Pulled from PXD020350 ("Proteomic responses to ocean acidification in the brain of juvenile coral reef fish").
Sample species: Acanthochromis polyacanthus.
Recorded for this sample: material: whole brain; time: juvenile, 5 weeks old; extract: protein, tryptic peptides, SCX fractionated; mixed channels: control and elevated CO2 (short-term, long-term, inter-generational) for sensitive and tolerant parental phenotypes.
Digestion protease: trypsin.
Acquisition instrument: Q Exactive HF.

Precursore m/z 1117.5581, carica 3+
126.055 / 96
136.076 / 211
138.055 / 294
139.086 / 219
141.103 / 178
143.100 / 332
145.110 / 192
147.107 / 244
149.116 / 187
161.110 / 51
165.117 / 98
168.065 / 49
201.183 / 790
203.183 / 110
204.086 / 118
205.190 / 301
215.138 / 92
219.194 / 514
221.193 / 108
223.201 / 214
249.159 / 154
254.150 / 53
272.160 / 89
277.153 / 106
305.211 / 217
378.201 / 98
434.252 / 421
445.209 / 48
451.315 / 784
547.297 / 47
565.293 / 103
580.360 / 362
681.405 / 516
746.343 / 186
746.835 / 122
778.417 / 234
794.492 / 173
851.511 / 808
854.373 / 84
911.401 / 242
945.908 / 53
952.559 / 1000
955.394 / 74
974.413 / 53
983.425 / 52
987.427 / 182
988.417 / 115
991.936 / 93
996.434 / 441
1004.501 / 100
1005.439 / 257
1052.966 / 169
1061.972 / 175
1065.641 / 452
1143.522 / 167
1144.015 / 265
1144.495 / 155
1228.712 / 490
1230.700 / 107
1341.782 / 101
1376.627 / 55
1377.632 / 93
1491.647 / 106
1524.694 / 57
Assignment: (+304.21)-EMGRPEEQDDSENSTIYITGLTEK(+304.21) (99%)
Mods: an iTRAQ 8-plex tag on the N-terminus and an iTRAQ 8-plex tag on K24; Chemical formula: C127[13C]14H228N36[15N]2O53S; Monoisotopic mass: 3349.6445 Da; Precursor error: +2.4 ppm; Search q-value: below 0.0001; Neutral mass: 3349.652 Da; Order not shown by the fragments: G3-R4, P5-E6, E7-D9, S11-E12, S14-T15
Peak labels:
136.076  Y immonium
215.138  int(TI)
249.159  int(IY-28)
254.150  int(ITG-18)
272.160  int(ITG)
277.153  int(IY)
305.211  intact tag
378.201  int(TIY)
434.252  b(1)
451.315  y(1)
565.293  b(2)
580.360  y(2)
681.405  y(3)
746.343  b(10)(2+)
778.417  b(4)
794.492  y(4)
851.511  y(5)
854.373  b(12)(2+)
911.401  b(13)(2+)
945.908  b(14)-18(2+)
952.559  y(6)
996.434  b(15)-18(2+)
1004.501  b(6)
1005.439  b(15)(2+)
1052.966  b(16)-18(2+)
1061.972  b(16)(2+)
1065.641  y(7)
1143.522  b(17)(2+)
1144.015  b(17)(2+)+i
1228.712  y(8)
1341.782  y(9)
1376.627  b(9)
1377.632  b(22)-17(2+)
1491.647  b(10)